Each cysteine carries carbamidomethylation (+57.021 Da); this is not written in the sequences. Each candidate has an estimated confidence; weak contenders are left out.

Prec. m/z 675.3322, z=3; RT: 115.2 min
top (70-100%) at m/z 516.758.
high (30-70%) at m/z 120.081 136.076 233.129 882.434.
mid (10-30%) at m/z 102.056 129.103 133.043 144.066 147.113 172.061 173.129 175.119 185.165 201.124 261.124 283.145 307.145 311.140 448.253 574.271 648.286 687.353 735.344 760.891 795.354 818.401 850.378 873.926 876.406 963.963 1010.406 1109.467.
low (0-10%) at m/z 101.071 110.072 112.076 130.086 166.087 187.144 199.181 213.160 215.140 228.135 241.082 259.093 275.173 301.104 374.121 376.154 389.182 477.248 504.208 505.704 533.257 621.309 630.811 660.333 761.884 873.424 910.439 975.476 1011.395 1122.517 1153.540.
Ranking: {"PYQDFIIDSREPDATTR": "99%"}
Matched intensity: 51%
Backbone bonds with an ion: 11 of 16
Species: Homo sapiens
Neutral mass: 2022.975 Da
Stretches of unproven order: S9-E11, P12-D13, A14-T16
Labelled peaks: 101.071 = imm Q, 102.056 = imm E, 120.081 = imm F, 136.076 = imm Y, 175.119 = y1, 233.129 = a2, 261.124 = b2, 389.182 = b3, 448.253 = y4, 504.208 = b4, 516.758 = y9++, 574.271 = y10++, 630.811 = y11++, 660.333 = y6, 687.353 = y12++, 760.891 = y13++, 818.401 = y14++, 873.424 = y15-H2O++, 873.926 = y15-NH3++, 882.434 = y15++, 963.963 = y16++

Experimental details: Source species: Homo sapiens. Sample conditions: material: colorectal tissue, microdissected cells (FFPE); clinical group: adenoma. Protease: trypsin. Fragmented using HCD.